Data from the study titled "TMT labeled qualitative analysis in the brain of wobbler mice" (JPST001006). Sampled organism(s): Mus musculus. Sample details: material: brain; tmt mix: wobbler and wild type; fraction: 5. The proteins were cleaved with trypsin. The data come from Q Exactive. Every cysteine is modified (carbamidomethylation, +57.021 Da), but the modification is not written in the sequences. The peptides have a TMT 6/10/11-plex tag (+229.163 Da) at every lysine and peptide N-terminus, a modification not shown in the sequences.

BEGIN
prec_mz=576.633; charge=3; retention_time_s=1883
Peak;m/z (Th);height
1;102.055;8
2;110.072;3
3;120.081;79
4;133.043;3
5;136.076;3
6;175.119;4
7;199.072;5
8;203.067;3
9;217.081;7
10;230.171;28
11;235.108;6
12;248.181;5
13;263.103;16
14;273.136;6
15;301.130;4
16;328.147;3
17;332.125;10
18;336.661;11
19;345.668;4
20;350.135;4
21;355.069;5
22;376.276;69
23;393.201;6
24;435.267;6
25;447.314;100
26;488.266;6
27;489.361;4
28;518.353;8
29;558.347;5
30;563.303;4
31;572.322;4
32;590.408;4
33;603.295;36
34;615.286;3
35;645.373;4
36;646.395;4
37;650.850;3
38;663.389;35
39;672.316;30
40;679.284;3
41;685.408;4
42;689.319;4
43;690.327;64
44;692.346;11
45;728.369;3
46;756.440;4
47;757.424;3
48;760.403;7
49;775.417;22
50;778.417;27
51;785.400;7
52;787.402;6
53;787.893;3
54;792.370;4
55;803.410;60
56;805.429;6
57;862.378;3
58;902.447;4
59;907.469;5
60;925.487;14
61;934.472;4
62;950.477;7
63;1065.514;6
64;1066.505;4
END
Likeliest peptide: GSNDSIFDSEAK
Assignment confidence: 99%
Elemental formula: C68[13C]8H120N16[15N]2O27
Calculated mass: 1726.8779 Da
Intensity explained: 81%
Backbone bonds with an ion: 8 of 11
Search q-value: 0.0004
From protein: Cytoplasmic phosphatidylinositol transfer protein 1 (Pitpnc1, Q8K4R4)
Organism: Mus musculus
Assigned peaks: 102.055 = imm E; 120.081 = imm F; 199.072 = internal SE-H2O; 203.067 = internal DS; 217.081 = internal SE; 230.171 = cleaved tag; 235.108 = internal FD-CO; 263.103 = internal FD; 332.125 = internal FDS-H2O; 350.135 = internal FDS; 376.276 = y1; 447.314 = y2; 488.266 = b3; 558.347 = y3-H2O; 563.303 = y8(2+); 603.295 = b4; 645.373 = y4-H2O; 663.389 = y4; 672.316 = b5-H2O; 690.327 = b5; 760.403 = y5-H2O; 775.417 = a6; 778.417 = y5; 785.400 = b6-H2O; 803.410 = b6; 907.469 = y6-H2O; 925.487 = y6; 950.477 = b7; 1065.514 = b8